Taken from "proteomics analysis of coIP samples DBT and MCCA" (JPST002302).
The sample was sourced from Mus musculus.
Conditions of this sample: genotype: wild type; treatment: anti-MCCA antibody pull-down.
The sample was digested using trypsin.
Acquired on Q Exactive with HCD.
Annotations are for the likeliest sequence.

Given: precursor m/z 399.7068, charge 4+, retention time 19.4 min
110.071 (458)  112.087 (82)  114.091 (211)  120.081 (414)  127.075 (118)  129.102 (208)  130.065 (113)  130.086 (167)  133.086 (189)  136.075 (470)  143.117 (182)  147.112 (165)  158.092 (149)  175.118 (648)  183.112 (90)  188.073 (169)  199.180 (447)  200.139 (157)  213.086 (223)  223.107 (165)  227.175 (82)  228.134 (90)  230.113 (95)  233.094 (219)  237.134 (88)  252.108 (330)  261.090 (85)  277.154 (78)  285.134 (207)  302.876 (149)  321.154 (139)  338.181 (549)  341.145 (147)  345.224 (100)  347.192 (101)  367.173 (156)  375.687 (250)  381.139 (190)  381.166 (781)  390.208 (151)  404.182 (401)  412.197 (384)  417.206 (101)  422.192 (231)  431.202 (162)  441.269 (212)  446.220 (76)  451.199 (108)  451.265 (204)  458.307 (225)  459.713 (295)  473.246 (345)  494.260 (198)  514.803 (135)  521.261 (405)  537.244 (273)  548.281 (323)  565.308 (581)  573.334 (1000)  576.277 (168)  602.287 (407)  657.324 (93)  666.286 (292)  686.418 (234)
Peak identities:
  175.118 y1 +R
  338.181 y2 +Y
  451.265 y3 +I
  565.308 y4 +N
  285.134 b2 +HF
  422.192 b3 +H
  521.261 b4 +V
  367.173 b6 2+ +PD
  431.202 b7 2+ +Q
  459.713 b8 2+ +G
  158.092 y1-NH3
  321.154 y2-NH3
  548.281 y4-NH3
  404.182 b3-H2O
  451.199 b8-NH3 2+
  341.145 int. PDQ
  110.071 imm. H
  112.087 imm. R-NH3
  120.081 imm. F
  136.075 imm. Y
Best hit: HFHVPDQGINIYR
Confidence in the match: 99%
PTMs: none | Molecular formula: C73H106N22O19 | Theoretical neutral mass: 1594.8005 Da | Error: -1.5 ppm | Explained intensity: 39% | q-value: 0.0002